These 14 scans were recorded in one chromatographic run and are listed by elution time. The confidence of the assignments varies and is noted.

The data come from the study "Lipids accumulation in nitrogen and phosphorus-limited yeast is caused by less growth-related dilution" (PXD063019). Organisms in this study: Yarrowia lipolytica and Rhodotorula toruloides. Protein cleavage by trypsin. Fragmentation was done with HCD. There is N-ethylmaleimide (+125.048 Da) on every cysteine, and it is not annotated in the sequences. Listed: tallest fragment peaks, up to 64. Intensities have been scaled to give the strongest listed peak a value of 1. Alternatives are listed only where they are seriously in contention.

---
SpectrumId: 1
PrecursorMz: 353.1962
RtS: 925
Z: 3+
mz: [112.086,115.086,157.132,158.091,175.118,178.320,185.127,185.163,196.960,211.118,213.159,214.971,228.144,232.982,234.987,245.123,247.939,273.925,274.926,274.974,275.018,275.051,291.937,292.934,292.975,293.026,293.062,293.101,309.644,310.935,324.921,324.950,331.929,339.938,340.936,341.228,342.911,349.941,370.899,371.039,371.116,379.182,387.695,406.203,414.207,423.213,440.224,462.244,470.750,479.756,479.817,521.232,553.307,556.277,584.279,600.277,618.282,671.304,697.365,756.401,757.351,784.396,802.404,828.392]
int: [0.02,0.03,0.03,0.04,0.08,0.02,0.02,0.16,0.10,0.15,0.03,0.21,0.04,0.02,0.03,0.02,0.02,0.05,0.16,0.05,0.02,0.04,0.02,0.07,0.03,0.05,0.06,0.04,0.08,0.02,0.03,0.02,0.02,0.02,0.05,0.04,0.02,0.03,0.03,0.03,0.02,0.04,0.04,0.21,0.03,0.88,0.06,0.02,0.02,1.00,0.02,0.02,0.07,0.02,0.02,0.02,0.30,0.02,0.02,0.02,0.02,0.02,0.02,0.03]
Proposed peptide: VLARPDGSSR
P(correct): 99%
Mass error: -0.8 ppm
Matched intensity: 66%
Marked peaks:
112.086 → Imm-R-NH3
157.132 → LA-CO internal
158.091 → y1-NH3
175.118 → y1
185.127 → LA internal
185.163 → a2
213.159 → b2
228.144 → AR internal
245.123 → y2-NH3
309.644 → y6^2
341.228 → LAR internal
379.182 → y7-NH3^2
387.695 → y7^2
406.203 → y4
414.207 → y8-H2O^2
423.213 → y8^2
440.224 → ARPD internal
470.750 → y9-H2O^2
479.756 → y9^2
521.232 → y5
600.277 → y6-H2O
618.282 → y6
757.351 → y7-NH3
828.392 → y8-NH3

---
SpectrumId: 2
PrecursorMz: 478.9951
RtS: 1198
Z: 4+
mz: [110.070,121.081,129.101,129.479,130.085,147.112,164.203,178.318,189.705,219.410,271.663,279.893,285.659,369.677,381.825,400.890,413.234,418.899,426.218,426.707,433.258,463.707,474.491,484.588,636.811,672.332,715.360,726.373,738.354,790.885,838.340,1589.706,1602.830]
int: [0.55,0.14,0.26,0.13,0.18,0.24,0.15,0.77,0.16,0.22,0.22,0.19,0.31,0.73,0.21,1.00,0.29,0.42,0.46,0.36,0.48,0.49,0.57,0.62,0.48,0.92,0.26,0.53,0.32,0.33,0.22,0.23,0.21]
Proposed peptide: RYLHATNRGPVADEADK
P(correct): 90%
Mass error: -2.0 ppm
Matched intensity: 43%
Marked peaks:
110.070 → Imm-H
129.101 → y1-H2O
130.085 → y1-NH3
147.112 → y1
285.659 → b4^2
433.258 → b3
474.491 → prec-H2O^4
484.588 → b13^3
636.811 → y12^2
672.332 → y13^2
726.373 → b13^2
790.885 → b14^2

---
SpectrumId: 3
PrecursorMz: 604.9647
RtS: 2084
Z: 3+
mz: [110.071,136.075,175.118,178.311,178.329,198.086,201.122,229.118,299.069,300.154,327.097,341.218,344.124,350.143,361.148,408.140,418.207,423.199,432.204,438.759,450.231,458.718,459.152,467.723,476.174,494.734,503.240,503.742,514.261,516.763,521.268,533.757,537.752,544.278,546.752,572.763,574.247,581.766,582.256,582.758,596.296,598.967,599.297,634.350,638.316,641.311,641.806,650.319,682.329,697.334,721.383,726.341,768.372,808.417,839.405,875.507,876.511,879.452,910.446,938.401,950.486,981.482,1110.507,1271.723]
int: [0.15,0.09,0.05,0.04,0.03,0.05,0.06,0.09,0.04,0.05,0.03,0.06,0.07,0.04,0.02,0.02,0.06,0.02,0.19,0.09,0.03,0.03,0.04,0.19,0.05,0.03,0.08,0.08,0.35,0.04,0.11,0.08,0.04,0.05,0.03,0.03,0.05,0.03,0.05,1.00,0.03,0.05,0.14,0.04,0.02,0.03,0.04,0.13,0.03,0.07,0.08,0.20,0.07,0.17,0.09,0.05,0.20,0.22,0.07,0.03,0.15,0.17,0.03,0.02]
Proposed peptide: REIDPDHAASSLASTSR
P(correct): 99%
Mass error: -2.2 ppm
Matched intensity: 51%
Marked peaks:
110.071 → Imm-H
175.118 → y1
201.122 → SL internal
229.118 → ID internal
350.143 → PDH internal
423.199 → b7-H2O^2
432.204 → b7^2
450.231 → y4
458.718 → b8-H2O^2
467.723 → b8^2
494.734 → b9-NH3^2
503.240 → b9^2
503.742 → b9^2+i
514.261 → b4
521.268 → y5
537.752 → b10-H2O^2
544.278 → y11^2
546.752 → b10^2
581.766 → b11-NH3^2
598.967 → prec-H2O^3
599.297 → prec-NH3^3
634.350 → y6
641.311 → y13-H2O^2
641.806 → y13-NH3^2
650.319 → y13^2
682.329 → b13^2
721.383 → y7
726.341 → b6
808.417 → y8
879.452 → y9
950.486 → y10

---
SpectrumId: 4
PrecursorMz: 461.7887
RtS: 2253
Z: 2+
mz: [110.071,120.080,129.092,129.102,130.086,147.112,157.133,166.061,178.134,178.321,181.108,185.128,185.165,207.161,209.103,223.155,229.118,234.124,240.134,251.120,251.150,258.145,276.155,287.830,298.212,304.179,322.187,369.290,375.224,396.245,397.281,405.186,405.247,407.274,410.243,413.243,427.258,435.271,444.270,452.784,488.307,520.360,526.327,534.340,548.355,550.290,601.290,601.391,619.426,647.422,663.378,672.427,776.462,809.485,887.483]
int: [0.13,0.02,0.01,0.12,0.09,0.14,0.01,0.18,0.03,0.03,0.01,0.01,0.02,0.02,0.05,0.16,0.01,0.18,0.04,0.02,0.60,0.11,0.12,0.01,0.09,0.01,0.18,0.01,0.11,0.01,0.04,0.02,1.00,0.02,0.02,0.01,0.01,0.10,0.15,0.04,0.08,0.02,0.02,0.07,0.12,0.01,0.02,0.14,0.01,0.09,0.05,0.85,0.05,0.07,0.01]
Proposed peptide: LHALLVEK
P(correct): 99%
Mass error: -2.1 ppm
Matched intensity: 83%
Marked peaks:
110.071 → Imm-H
129.102 → y1-H2O
130.086 → y1-NH3
147.112 → y1
157.133 → AL-CO internal
181.108 → HA-CO internal
185.128 → AL internal
209.103 → HA internal
223.155 → a2
229.118 → VE internal
251.150 → b2
258.145 → y2-H2O
276.155 → y2
298.212 → ALL internal
304.179 → b3-H2O
322.187 → b3
375.224 → y3
396.245 → y7-H2O^2
397.281 → ALLV internal
405.247 → y7^2
407.274 → a4
435.271 → b4
452.784 → prec-H2O^2
488.307 → y4
520.360 → a5
548.355 → b5
601.391 → y5
619.426 → a6
647.422 → b6
672.427 → y6
776.462 → b7
809.485 → y7

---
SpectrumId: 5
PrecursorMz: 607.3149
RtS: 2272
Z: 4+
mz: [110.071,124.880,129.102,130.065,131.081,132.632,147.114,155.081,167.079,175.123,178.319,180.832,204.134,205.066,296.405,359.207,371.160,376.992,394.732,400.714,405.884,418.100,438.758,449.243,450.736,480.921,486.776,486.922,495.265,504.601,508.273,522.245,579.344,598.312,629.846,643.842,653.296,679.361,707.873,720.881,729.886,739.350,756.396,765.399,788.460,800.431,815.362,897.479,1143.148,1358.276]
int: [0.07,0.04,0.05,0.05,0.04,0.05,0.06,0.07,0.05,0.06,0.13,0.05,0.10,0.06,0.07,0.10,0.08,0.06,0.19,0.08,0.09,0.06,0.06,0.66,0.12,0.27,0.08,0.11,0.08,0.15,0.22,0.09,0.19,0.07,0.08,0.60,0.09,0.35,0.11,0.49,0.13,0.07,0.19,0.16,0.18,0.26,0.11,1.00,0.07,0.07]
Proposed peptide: HRIVGGPAPSADGAATAPPAAEVEGK
P(correct): 90%
Mass error: -1.8 ppm
Matched intensity: 67%
Protein match: BY PROTMAP: gi|472581542|gb|EMS19276.1| DDHD domain containing protein [Rhodosporidium toruloides NP11] gi|647397005|emb|CDR39772.1| RHTO0S04e09120g1_1 [Rhodosporidium toruloides] (FGENESH: predicted gene_1.368, A0A0K3C754)
Protein's organism: Rhodotorula toruloides
Marked peaks:
110.071 → Imm-H
129.102 → y1-H2O
147.114 → y1
155.081 → GP internal
204.134 → y2
359.207 → b7^2
371.160 → PSAD internal
394.732 → b8^2
400.714 → y8^2
405.884 → b13^3
449.243 → y9^2
486.776 → b10^2
486.922 → b16^3
643.842 → b14^2
679.361 → b15^2
720.881 → b16-H2O^2
729.886 → b16^2
756.396 → b17-H2O^2
765.399 → b17^2
788.460 → b8
800.431 → y8
897.479 → y9

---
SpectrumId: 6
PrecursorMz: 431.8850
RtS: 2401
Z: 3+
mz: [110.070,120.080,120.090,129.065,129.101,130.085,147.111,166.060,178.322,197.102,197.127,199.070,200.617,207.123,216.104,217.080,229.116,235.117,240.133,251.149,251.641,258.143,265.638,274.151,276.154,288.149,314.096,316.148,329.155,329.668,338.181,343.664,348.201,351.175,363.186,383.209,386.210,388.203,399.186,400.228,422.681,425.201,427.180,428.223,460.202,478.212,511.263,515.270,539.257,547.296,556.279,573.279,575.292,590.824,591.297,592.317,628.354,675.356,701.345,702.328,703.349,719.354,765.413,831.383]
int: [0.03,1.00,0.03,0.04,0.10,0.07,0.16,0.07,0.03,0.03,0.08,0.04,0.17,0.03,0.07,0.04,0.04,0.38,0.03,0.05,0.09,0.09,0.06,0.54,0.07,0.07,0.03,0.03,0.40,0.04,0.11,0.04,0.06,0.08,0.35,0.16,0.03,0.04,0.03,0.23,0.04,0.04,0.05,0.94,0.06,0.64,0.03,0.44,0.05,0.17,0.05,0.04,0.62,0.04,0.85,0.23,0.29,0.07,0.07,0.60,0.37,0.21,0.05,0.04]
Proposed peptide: GRDVFQLDSEK
P(correct): 99%
Mass error: -2.2 ppm
Matched intensity: 68%
Marked peaks:
120.080 → Imm-F
129.101 → y1-H2O
130.085 → y1-NH3
147.111 → y1
197.102 → b2-NH3
199.070 → SE-H2O internal
217.080 → SE internal
229.116 → LD internal
258.143 → y2-H2O
276.154 → y2
288.149 → b5^2
316.148 → LDS internal
329.155 → b3
343.664 → b6-NH3^2
351.175 → y6-H2O^2
363.186 → y3
400.228 → a4
425.201 → y7-NH3^2
428.223 → b4
460.202 → y4-H2O
478.212 → y4
547.296 → a5
575.292 → b5
591.297 → y5
675.356 → a6
701.345 → y6-H2O
702.328 → y6-NH3
703.349 → b6
719.354 → y6

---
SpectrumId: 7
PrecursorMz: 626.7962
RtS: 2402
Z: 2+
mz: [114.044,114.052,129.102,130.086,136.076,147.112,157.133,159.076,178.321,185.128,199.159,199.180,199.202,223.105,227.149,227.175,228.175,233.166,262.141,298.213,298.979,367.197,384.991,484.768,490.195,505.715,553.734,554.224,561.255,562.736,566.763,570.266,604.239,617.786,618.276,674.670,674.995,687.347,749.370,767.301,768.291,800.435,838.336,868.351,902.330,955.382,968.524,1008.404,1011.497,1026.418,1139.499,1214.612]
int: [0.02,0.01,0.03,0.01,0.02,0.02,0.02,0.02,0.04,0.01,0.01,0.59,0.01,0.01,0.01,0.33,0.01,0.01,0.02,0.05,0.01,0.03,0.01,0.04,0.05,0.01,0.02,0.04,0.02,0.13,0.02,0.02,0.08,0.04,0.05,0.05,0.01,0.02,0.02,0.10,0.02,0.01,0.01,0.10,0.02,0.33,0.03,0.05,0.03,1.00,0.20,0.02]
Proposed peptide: ILASTYNCDK
P(correct): 99%
Mass error: -2.1 ppm
Matched intensity: 80%
Marked peaks:
129.102 → y1-H2O
130.086 → y1-NH3
136.076 → Imm-Y
147.112 → y1
157.133 → LA-CO internal
159.076 → AS internal
185.128 → LA internal
199.180 → a2
227.175 → b2
262.141 → y2
298.213 → b3
490.195 → y3
561.255 → y9-H2O^2
604.239 → y4
617.786 → prec-H2O^2
767.301 → y5
868.351 → y6
955.382 → y7
1008.404 → y8-H2O
1026.418 → y8
1139.499 → y9

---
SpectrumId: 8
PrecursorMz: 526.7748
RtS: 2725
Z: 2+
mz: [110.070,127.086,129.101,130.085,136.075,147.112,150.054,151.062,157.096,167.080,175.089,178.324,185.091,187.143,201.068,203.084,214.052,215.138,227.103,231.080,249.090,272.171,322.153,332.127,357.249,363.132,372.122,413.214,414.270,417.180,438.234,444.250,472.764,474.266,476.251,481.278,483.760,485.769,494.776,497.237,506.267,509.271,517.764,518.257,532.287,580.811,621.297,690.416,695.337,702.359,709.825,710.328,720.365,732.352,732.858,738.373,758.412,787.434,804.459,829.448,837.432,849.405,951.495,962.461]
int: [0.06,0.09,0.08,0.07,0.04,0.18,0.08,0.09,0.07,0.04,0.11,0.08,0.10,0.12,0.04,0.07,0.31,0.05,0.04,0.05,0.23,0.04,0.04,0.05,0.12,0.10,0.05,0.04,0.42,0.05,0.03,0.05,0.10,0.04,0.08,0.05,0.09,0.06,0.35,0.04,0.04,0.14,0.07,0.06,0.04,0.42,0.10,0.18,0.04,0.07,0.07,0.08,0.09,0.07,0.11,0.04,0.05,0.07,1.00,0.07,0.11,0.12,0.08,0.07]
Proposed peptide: TM(ox)NYLGPLK
P(correct): 99%
Mass error: -2.1 ppm
Matched intensity: 48%
Marked peaks:
129.101 → y1-H2O
130.085 → y1-NH3
136.075 → Imm-Y
147.112 → y1
185.091 → b2-CH4SO
231.080 → b2-H2O
249.090 → b2
357.249 → y3
363.132 → b3
414.270 → y4
444.250 → y8-CH4SO^2
476.251 → y8^2
494.776 → prec-CH4SO^2
517.764 → prec-H2O^2
518.257 → prec-NH3^2
690.416 → y6
787.434 → y7-NH3
804.459 → y7
951.495 → y8

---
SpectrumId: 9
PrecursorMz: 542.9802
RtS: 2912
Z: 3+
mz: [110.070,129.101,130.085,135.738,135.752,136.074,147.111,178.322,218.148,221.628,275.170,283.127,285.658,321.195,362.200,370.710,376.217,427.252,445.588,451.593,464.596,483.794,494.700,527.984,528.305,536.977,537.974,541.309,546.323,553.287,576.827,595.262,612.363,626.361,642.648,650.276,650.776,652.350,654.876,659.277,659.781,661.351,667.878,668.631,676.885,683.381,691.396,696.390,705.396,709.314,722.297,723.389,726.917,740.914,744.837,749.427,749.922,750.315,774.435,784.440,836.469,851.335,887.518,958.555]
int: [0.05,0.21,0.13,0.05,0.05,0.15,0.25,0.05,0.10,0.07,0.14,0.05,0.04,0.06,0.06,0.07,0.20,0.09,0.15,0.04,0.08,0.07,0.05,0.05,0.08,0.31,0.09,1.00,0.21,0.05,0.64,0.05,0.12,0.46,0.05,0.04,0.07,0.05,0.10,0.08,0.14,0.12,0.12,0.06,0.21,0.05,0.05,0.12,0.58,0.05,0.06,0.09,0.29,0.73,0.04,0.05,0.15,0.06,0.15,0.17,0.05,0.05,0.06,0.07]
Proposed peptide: RREQVAIIDAVTGAK
P(correct): 99%
Mass error: -1.6 ppm
Matched intensity: 73%
Marked peaks:
129.101 → y1-H2O
130.085 → y1-NH3
147.111 → y1
218.148 → y2
221.628 → b3^2
275.170 → y3
285.658 → b4^2
362.200 → b6-NH3^2
370.710 → b6^2
376.217 → y4
427.252 → b7^2
483.794 → b8^2
536.977 → prec-H2O^3
541.309 → b9^2
546.323 → y6
553.287 → b4-NH3
576.827 → b10^2
626.361 → b11^2
652.350 → b5-NH3
661.351 → y7
667.878 → b12-H2O^2
676.885 → b12^2
696.390 → b13-H2O^2
705.396 → b13^2
723.389 → b6-NH3
726.917 → y14-H2O^2
740.914 → b14^2
774.435 → y8
836.469 → b7-NH3
887.518 → y9
958.555 → y10

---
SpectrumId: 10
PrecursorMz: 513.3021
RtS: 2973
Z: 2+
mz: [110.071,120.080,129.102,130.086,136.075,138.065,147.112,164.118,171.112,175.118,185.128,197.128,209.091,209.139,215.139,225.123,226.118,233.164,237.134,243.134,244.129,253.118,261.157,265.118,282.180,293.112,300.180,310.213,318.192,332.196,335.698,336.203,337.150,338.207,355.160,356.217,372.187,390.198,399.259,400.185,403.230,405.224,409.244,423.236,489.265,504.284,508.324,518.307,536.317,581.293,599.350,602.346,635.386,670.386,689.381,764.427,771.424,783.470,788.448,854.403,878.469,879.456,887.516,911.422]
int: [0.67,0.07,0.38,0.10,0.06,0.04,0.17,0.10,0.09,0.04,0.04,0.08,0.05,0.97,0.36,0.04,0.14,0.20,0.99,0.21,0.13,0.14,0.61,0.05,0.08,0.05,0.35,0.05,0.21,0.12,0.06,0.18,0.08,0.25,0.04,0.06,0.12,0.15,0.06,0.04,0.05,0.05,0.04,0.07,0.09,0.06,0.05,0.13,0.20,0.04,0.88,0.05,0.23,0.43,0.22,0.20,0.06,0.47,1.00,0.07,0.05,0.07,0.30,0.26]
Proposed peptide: EIIAPVVER
P(correct): 99%
Mass error: -2.0 ppm
Matched intensity: 26%
Marked peaks:
175.118 → y1
215.139 → a2
225.123 → b2-H2O
243.134 → b2
282.180 → IAP internal
300.180 → y5^2
335.698 → y6^2
338.207 → b3-H2O
356.217 → b3
403.230 → y3
409.244 → b4-H2O
599.350 → y5
670.386 → y6
783.470 → y7

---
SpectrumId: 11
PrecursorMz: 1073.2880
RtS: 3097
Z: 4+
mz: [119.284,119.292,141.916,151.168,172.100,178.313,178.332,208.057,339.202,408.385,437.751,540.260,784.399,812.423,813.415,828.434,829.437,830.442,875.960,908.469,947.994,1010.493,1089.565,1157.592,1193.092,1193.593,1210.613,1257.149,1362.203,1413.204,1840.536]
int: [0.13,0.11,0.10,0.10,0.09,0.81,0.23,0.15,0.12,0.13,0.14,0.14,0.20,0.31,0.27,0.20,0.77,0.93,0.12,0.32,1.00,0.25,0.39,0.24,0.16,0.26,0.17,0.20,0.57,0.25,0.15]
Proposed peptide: TPSTHSGVSGVSIQQTPLQAYQQPPVQQQQPQPQQQHAR
P(correct): 60%
Marked peaks:
540.260 → b12-H2O^2
784.399 → b16^2
908.469 → y23^3
947.994 → y16^2
1010.493 → b11
1089.565 → y9
1157.592 → y19^2
1193.092 → y20^2
1193.593 → y20^2+i
1210.613 → b13
1257.149 → y21^2
1362.203 → y23^2

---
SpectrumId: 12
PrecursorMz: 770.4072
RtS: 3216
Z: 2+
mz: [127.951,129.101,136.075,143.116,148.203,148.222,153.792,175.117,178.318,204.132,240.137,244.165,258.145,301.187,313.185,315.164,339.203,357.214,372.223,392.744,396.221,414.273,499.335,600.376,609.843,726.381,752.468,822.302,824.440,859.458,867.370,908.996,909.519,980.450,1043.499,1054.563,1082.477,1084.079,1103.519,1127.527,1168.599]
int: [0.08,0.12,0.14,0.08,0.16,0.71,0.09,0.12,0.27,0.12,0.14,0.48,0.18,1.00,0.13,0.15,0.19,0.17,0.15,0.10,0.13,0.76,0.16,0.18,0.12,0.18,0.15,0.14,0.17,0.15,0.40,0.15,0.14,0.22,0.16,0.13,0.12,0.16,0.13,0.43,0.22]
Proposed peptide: IAQLAHFAAMNPAGK
P(correct): 90%
Mass error: -1.9 ppm
Matched intensity: 13%
Marked peaks:
129.101 → y1-H2O
204.132 → y2
258.145 → y3-NH3
313.185 → b3
372.223 → y4
1043.499 → y10
1054.563 → b10
1168.599 → b11

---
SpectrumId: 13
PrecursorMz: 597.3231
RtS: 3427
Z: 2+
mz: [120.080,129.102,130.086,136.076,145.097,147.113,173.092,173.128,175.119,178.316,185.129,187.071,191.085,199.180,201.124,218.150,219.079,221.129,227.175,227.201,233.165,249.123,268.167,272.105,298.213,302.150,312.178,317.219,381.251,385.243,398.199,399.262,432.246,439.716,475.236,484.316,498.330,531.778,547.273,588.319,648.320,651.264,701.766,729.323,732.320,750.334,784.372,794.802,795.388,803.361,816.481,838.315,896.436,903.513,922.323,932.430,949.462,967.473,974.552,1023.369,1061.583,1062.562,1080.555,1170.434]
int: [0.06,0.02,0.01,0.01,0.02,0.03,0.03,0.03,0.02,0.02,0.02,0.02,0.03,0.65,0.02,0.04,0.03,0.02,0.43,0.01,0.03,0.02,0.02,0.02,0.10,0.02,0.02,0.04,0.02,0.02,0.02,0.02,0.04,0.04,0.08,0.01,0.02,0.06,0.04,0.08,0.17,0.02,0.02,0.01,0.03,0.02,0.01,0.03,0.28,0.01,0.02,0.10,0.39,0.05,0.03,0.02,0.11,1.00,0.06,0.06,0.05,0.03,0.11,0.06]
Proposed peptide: LLATFTDDVAK
P(correct): 99%
Mass error: -1.9 ppm
Matched intensity: 80%
Marked peaks:
120.080 → Imm-F
129.102 → y1-H2O
130.086 → y1-NH3
145.097 → AT-CO internal
147.113 → y1
173.092 → AT internal
185.129 → LA internal
199.180 → a2
201.124 → y2-NH3
218.150 → y2
221.129 → TF-CO internal
227.175 → b2
249.123 → TF internal
298.213 → b3
317.219 → y3
381.251 → b4-H2O
398.199 → y7^2
399.262 → b4
432.246 → y4
439.716 → y8-H2O^2
475.236 → y9-H2O^2
531.778 → y10-H2O^2
547.273 → y5
588.319 → prec-H2O^2
648.320 → y6
795.388 → y7
896.436 → y8
949.462 → y9-H2O
967.473 → y9
1080.555 → y10

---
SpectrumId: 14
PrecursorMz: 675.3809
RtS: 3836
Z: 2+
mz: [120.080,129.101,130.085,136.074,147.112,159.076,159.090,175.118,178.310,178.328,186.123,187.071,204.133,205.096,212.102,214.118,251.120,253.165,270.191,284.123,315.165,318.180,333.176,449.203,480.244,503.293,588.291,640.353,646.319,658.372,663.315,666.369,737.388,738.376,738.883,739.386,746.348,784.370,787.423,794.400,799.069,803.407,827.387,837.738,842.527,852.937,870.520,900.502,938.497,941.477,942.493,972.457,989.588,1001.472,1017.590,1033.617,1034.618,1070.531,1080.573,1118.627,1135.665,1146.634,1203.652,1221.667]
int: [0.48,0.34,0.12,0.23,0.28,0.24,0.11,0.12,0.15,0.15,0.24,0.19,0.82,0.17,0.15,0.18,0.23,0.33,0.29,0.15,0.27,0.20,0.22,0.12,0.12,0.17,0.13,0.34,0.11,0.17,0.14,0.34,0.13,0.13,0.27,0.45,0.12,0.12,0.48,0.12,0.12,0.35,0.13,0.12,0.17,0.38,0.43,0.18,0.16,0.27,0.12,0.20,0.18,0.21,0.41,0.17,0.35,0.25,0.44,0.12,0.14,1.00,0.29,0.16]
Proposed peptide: LRPFVGSIFEGK
P(correct): 99%
Mass error: -2.3 ppm
Matched intensity: 45%
Marked peaks:
120.080 → Imm-F
129.101 → y1-H2O
130.085 → y1-NH3
147.112 → y1
186.123 → y2-H2O
204.133 → y2
253.165 → b2-NH3
270.191 → b2
315.165 → y3-H2O
333.176 → y3
480.244 → y4
666.369 → prec-H2O^2
737.388 → y7
842.527 → a8
870.520 → b8
989.588 → a9
1017.590 → b9
1080.573 → y10
1146.634 → b10
1203.652 → b11
Likely interfering peptide: ATEFLFHAISGR, charge 2, m/z 674.85; its peaks: y1 175.118, b4 449.203, y5 503.293, y6 640.353, y7 787.423, y8 900.502